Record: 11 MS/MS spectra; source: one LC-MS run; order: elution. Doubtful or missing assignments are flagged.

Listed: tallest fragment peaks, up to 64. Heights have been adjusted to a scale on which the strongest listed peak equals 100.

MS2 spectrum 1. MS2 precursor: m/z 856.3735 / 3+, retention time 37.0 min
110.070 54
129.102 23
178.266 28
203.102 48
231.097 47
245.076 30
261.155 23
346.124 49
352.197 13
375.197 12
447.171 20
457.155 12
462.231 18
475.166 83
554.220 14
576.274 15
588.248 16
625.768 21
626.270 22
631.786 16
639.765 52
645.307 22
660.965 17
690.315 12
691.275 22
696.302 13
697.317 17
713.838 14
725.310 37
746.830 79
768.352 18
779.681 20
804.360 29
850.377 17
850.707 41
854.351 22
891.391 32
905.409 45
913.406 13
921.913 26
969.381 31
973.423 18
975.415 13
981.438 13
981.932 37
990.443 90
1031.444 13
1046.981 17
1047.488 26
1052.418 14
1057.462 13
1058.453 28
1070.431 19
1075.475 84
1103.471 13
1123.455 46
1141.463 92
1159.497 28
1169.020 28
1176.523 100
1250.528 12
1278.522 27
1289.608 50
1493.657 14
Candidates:
1. TEDEIHEDTAHLMAT[Dehydrated]SNNNSNNK, 0.85
2. other, 0.15
Calculated mass: 2566.0990 Da | Protein: Shugoshin (SGO1, A6ZNS5)
Identified fragments: y2 261.155 | y3 375.197 | y4 462.231 | y5 576.274 | y6 690.315 | y7 804.360 | y8 891.391 | y12++ 645.307 | y17++ 921.913 | y18++ 990.443 | y19++ 1046.981 | y21++ 1169.020 | y21+++ 779.681 | b2 231.097 | b3 346.124 | b4 475.166 | b5 588.248 | b6 725.310 | b7 854.351 | b8 969.381 | b9 1070.431 | b10 1141.463 | b11 1278.522 | b11++ 639.765 | b12++ 696.302 | y1-H2O 129.102 | y18-H2O++ 981.438 | y18-NH3++ 981.932 | b4-H2O 457.155 | b9-H2O 1052.418 | b10-H2O 1123.455 | a2 203.102 | a4 447.171 | a6 697.317 | a11 1250.528 | p-H2O+++ 850.377 | p-NH3+++ 850.707 | int(ED) 245.076 | imm H 110.070 | y19++ isotope 1047.488

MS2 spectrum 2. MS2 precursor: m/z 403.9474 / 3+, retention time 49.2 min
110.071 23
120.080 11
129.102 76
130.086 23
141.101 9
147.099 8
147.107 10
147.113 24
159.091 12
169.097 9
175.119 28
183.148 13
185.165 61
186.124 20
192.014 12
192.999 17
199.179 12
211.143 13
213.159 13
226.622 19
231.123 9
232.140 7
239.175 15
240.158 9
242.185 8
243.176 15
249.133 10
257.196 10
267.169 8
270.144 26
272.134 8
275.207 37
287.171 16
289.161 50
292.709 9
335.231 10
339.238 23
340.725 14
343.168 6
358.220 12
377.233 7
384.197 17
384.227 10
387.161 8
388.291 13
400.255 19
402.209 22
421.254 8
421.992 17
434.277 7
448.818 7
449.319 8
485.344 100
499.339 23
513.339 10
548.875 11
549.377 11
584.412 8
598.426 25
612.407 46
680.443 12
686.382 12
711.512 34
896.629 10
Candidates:
1. LVTK[Carbamidomethyl]ILPLKK, 0.90
Calculated mass: 1208.8220 Da | Protein: Condensin complex subunit 3 (YCG1, Q06680)
Identified fragments: y1 147.113 | y2 275.207 | y3 388.291 | y4 485.344 | y4++ 243.176 | y5 598.426 | y6 711.512 | y7 896.629 | y7++ 448.818 | y8++ 499.339 | y9++ 548.875 | b2 213.159 | b5 612.407 | y1-H2O 129.102 | y1-NH3 130.086 | y2-H2O 257.196 | a2 185.165 | a5 584.412 | int(PLK) 339.238 | int(TK[Carbamidomethyl]I) 400.255 | int(TK[Carbamidomethyl]IL) 513.339 | y7++ isotope 449.319 | y9++ isotope 549.377

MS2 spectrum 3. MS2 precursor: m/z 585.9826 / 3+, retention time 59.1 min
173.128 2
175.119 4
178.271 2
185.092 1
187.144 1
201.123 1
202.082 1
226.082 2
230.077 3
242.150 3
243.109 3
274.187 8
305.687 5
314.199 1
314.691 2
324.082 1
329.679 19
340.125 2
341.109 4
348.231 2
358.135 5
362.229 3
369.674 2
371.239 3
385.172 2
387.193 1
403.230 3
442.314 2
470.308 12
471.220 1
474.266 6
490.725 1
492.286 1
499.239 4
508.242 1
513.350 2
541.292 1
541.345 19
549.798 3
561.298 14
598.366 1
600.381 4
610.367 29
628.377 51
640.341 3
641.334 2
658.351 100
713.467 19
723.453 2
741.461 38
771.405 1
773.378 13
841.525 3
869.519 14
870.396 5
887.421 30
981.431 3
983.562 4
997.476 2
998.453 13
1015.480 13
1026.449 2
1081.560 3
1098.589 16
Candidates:
1. RTLVASIQNDPSAEVR, 0.99
Calculated mass: 1754.9275 Da | Protein: Condensin complex subunit 3 (YCG1, Q06680) | Specificity: one end was not made by the enzyme
Identified fragments: y1 175.119 | y2 274.187 | y3 403.230 | y4 474.266 | y5 561.298 | y6 658.351 | y6++ 329.679 | y7 773.378 | y7++ 387.193 | y8 887.421 | y9 1015.480 | y9++ 508.242 | b3 371.239 | b4 470.308 | b5 541.345 | b6 628.377 | b6++ 314.691 | b7 741.461 | b8 869.519 | b9 983.562 | b9++ 492.286 | b10 1098.589 | b10++ 549.798 | y6-H2O 640.341 | y8-NH3 870.396 | y9-H2O 997.476 | y9-NH3 998.453 | y9-H2O++ 499.239 | b6-H2O 610.367 | b6-H2O++ 305.687 | b7-H2O 723.453 | b7-H2O++ 362.229 | b10-NH3 1081.560 | a4 442.314 | a5 513.350 | a6 600.381 | a7 713.467 | a8 841.525 | int(SI-CO) 173.128 | int(PS) 185.092 | int(SI) 201.123 | int(ND-CO) 202.082 | int(ND) 230.077 | int(IQ) 242.150 | int(QN) 243.109 | int(QND) 358.135 | int(PSAE) 385.172 | int(IQND) 471.220

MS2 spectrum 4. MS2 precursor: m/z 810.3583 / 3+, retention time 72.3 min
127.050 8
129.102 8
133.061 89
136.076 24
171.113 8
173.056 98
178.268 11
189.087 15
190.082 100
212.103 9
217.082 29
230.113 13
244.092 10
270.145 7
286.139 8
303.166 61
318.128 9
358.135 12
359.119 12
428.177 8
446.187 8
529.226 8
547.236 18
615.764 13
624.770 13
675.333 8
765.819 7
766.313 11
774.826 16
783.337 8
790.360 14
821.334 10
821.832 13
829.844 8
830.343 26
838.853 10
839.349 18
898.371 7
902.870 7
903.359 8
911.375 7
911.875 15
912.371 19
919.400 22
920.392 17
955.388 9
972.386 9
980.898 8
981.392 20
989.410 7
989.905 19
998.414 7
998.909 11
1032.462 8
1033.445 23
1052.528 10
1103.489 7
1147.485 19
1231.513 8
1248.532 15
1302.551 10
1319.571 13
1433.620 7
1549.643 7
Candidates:
1. SETQTKDENNTANDQYSSILGN, 0.99
Calculated mass: 2428.0626 Da | Protein: Condensin complex subunit 3 (YCG1, Q06680) | Specificity: one end was not made by the enzyme
Identified fragments: y1 133.061 | y2 190.082 | y3 303.166 | b2 217.082 | b3 318.128 | b4 446.187 | b5 547.236 | b6 675.333 | b7 790.360 | b8 919.400 | b9 1033.445 | b10 1147.485 | b11 1248.532 | b11++ 624.770 | b12 1319.571 | b13 1433.620 | b14++ 774.826 | b15++ 838.853 | b16++ 920.392 | y2-NH3 173.056 | y3-NH3 286.139 | b4-H2O 428.177 | b5-H2O 529.226 | b11-NH3 1231.513 | b11-H2O++ 615.764 | b12-NH3 1302.551 | b14-H2O++ 765.819 | b14-NH3++ 766.313 | b15-H2O++ 829.844 | b15-NH3++ 830.343 | b16-H2O++ 911.375 | b16-NH3++ 911.875 | b17-NH3++ 955.388 | b18-H2O++ 998.414 | b18-NH3++ 998.909 | a2 189.087 | int(LG) 171.113 | int(TQ-H2O) 212.103 | int(TQ) 230.113 | int(EN) 244.092 | int(ENN) 358.135 | int(DEN) 359.119 | imm Y 136.076 | b15++ isotope 839.349 | b16-NH3++ isotope 912.371

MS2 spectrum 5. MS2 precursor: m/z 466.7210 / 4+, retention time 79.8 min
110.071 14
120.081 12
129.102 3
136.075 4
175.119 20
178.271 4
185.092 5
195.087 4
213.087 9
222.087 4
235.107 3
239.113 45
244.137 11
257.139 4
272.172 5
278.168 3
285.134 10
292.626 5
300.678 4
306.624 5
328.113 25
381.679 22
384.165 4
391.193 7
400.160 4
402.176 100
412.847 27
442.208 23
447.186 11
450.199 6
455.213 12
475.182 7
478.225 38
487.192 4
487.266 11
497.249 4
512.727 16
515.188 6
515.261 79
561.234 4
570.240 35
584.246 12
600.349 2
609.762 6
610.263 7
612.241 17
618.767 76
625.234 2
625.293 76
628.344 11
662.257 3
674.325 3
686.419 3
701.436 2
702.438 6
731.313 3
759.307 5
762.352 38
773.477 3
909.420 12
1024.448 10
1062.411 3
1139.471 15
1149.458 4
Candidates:
1. THYLLPDDFHFSTDR, 0.99
Calculated mass: 1862.8588 Da | Protein: Condensin complex subunit 2 (BRN1, P38170) | Specificity: one end was not made by the enzyme
Identified fragments: y1 175.119 | y3 391.193 | y4 478.225 | y5 625.293 | y6 762.352 | y6++ 381.679 | y7 909.420 | y7++ 455.213 | y8 1024.448 | y8++ 512.727 | y9 1139.471 | y9++ 570.240 | y10++ 618.767 | y10+++ 412.847 | b2 239.113 | b3 402.176 | b4 515.261 | b5 628.344 | y9-H2O++ 561.234 | y10-H2O++ 609.762 | b3-H2O 384.165 | b4-H2O 497.249 | a4 487.266 | a5 600.349 | int(PD-CO) 185.092 | int(PD) 213.087 | int(FS) 235.107 | int(FH-CO) 257.139 | int(FH) 285.134 | int(PDD) 328.113 | int(DFH) 400.160 | int(PDDF) 475.182 | int(DDFH) 515.188 | int(PDDFH) 612.241 | int(PDDFHF) 759.307 | imm H 110.071 | imm F 120.081 | imm Y 136.075 | y10-H2O++ isotope 610.263

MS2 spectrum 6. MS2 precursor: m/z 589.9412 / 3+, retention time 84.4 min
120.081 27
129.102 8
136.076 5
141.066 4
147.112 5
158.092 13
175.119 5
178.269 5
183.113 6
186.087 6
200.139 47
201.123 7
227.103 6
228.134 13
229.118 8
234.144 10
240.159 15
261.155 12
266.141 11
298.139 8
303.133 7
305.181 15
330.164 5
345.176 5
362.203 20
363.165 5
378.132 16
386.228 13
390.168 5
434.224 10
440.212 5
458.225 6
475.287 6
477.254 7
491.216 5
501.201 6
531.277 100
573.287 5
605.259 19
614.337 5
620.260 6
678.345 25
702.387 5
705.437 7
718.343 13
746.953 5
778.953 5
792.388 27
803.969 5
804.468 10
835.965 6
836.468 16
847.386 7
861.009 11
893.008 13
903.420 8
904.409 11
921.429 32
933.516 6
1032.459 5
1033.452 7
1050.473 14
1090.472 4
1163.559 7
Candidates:
1. NITEM[Oxidation]LEENFPEASK, 0.99
Calculated mass: 1766.8033 Da | Protein: Condensin complex subunit 3 (YCG1, Q06680) | Specificity: one end was not made by the enzyme
Identified fragments: y1 147.112 | y2 234.144 | y3 305.181 | y4 434.224 | y5 531.277 | y5++ 266.141 | y6 678.345 | y7 792.388 | y8 921.429 | y9 1050.473 | y10 1163.559 | b2 228.134 | b4 458.225 | b5 605.259 | b6 718.343 | b7 847.386 | b9 1090.472 | y1-H2O 129.102 | y8-H2O 903.420 | y8-NH3 904.409 | y9-H2O 1032.459 | y9-NH3 1033.452 | b4-H2O 440.212 | a2 200.139 | int(PE) 227.103 | int(PEA) 298.139 | int(TEM[Oxidation]) 378.132 | int(EM[Oxidation]L) 390.168 | int(ITEM[Oxidation]) 491.216 | imm F 120.081

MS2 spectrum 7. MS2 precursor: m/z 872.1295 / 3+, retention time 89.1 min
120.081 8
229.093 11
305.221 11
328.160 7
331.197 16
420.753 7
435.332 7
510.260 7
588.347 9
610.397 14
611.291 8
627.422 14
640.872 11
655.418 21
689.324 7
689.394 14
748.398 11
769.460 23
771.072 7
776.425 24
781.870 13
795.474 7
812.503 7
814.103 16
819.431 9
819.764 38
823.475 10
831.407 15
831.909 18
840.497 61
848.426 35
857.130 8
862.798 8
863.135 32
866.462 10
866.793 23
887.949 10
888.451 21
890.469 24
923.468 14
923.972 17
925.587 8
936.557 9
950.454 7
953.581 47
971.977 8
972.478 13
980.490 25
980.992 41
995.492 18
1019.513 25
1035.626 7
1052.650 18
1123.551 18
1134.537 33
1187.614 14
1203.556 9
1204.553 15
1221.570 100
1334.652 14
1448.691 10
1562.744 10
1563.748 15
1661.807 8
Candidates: no confident match

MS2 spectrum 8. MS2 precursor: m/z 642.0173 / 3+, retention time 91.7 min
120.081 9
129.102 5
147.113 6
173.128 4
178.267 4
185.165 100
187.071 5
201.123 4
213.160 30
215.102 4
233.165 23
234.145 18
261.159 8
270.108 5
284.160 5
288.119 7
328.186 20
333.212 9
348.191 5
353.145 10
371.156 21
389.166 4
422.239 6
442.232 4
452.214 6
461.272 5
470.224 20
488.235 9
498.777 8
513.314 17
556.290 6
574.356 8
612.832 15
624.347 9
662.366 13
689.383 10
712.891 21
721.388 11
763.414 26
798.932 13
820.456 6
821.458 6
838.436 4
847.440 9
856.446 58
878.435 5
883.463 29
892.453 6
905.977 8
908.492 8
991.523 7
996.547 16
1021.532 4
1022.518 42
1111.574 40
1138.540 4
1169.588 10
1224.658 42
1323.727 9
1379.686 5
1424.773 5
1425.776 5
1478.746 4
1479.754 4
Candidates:
1. LVDATTVIDIH[Carbamidomethyl]DLQVSK, 0.90
Calculated mass: 1923.0313 Da | Protein: Shugoshin (SGO1, Q08490)
Identified fragments: y1 147.113 | y2 234.145 | y3 333.212 | y4 461.272 | y5 574.356 | y6 689.383 | y7 883.463 | y7++ 442.232 | y8 996.547 | y8++ 498.777 | y9 1111.574 | y9++ 556.290 | y10 1224.658 | y10++ 612.832 | y11 1323.727 | y11++ 662.366 | y12 1424.773 | y12++ 712.891 | y13++ 763.414 | y14++ 798.932 | y15++ 856.446 | y16++ 905.977 | b2 213.160 | b3 328.186 | y1-H2O 129.102 | y15-H2O++ 847.440 | a2 185.165 | int(TV-CO) 173.128 | int(DA) 187.071 | int(TV) 201.123 | int(VD) 215.102 | int(DAT-H2O) 270.108 | int(DAT) 288.119 | int(DATT) 389.166 | y12 isotope 1425.776

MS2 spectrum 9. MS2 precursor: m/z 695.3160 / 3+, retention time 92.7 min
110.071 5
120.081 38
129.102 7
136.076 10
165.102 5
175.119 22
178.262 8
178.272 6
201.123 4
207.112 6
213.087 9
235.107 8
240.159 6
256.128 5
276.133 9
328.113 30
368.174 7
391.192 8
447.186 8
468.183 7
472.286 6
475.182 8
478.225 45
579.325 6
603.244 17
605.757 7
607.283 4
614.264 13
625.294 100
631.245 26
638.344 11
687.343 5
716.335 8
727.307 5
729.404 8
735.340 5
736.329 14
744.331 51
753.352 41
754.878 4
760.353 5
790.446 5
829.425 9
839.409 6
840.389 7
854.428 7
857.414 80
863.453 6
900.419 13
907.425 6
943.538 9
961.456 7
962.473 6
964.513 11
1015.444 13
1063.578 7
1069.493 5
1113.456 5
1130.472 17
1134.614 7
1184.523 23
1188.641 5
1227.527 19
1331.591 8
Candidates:
1. NDTHYLLPDDFQFSTDR, 0.75
2. other, 0.25
Identified fragments: y1 175.119 | y3 391.192 | y4 478.225 | y5 625.294 | y6 753.352 | y7 900.419 | y8 1015.444 | y9 1130.472 | y10 1227.527 | y10++ 614.264 | b4 468.183 | b5 631.245 | b6 744.331 | b7 857.414 | b9 1069.493 | b10 1184.523 | b11 1331.591 | y5-H2O 607.283 | y6-H2O 735.340 | y6-NH3 736.329 | y6-H2O++ 368.174 | y9-NH3 1113.456 | y10-NH3++ 605.757 | b6-NH3 727.307 | b7-H2O 839.409 | b7-NH3 840.389 | a6 716.335 | int(FS-CO) 207.112 | int(PD) 213.087 | int(FS) 235.107 | int(FQ) 276.133 | int(PDD) 328.113 | int(PDDF) 475.182 | int(PDDFQ) 603.244 | imm H 110.071 | imm F 120.081 | imm Y 136.076

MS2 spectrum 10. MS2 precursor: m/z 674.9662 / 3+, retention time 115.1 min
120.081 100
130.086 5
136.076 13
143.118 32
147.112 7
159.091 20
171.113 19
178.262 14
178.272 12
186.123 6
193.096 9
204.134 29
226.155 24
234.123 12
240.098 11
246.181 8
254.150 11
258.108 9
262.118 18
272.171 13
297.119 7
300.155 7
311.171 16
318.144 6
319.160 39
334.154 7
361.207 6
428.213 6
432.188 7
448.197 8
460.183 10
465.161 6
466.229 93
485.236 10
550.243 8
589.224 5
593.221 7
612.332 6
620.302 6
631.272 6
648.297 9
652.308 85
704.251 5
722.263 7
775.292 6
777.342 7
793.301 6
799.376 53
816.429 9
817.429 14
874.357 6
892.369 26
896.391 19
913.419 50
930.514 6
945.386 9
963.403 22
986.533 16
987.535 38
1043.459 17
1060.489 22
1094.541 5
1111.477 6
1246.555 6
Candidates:
1. AVEQGYEDAFNFWFDK[Carbamidomethyl], 0.40
2. AVEQGYEDAFNFWFD[Carbamidomethyl]K, 0.30
3. other, 0.30
Identified fragments (top candidate): y1 204.134 | y2 319.160 | y3 466.229 | y4 652.308 | y5 799.376 | y6 913.419 | y7 1060.489 | y9 1246.555 | b2 171.113 | b3 300.155 | b4 428.213 | b5 485.236 | b6 648.297 | b7 777.342 | b8 892.369 | b9 963.403 | y1-H2O 186.123 | y4-NH3++ 318.144 | y6-NH3 896.391 | y7-NH3 1043.459 | b6-NH3 631.272 | b8-H2O 874.357 | b9-H2O 945.386 | a2 143.118 | a6 620.302 | int(FN-CO) 234.123 | int(EQ-H2O) 240.098 | int(EQ) 258.108 | int(FN) 262.118 | int(FW) 334.154 | int(NFW) 448.197 | int(GYED) 465.161 | imm F 120.081 | imm Y 136.076 | imm W 159.091

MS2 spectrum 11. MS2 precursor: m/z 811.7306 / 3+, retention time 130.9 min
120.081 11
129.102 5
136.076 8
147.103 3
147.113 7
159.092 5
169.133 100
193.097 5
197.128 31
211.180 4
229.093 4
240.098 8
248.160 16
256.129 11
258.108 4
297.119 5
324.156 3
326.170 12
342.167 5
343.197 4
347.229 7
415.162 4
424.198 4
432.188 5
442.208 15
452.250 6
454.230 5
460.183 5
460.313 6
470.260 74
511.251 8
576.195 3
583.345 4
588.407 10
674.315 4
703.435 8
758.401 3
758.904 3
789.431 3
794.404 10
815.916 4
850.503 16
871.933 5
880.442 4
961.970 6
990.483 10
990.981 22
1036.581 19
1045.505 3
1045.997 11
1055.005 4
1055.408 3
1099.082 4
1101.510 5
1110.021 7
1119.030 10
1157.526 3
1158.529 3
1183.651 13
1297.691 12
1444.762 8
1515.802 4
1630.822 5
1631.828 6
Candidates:
1. [Delta:H(2)C(2)]-AVEQGYEDAFNFWFDKLVTK, 0.85
2. other, 0.15
Calculated mass: 2432.1689 Da | Protein: Condensin complex subunit 3 (YCG1, Q06680)
Identified fragments: y1 147.113 | y2 248.160 | y3 347.229 | y4 460.313 | y5 588.407 | y6 703.435 | y7 850.503 | y8 1036.581 | y9 1183.651 | y10 1297.691 | y11 1444.762 | y12 1515.802 | y12++ 758.401 | y13 1630.822 | y13++ 815.916 | y14++ 880.442 | y15++ 961.970 | y16++ 990.483 | y18++ 1119.030 | b2 197.128 | b3 326.170 | b4 454.230 | b5 511.251 | b6 674.315 | y1-H2O 129.102 | y17-H2O++ 1045.505 | y17-NH3++ 1045.997 | y18-H2O++ 1110.021 | a2 169.133 | int(EQ-H2O) 240.098 | int(EQ) 258.108 | imm F 120.081 | imm Y 136.076 | imm W 159.092 | y12++ isotope 758.904 | y16++ isotope 990.981 | y13 isotope 1631.828

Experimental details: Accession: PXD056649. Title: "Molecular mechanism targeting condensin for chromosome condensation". In terms of species, the sample is from Saccharomyces cerevisiae. Sample details: material: recombinant Sgo1 (350-590) with Ycg1 (6-932, delta 499-555)-Brn1 (384-529); treatment: BS3 crosslinking; extract: gel band, trypsin digest. Proteins were proteolysed with trypsin. Instrument for these spectra: Orbitrap Fusion Lumos.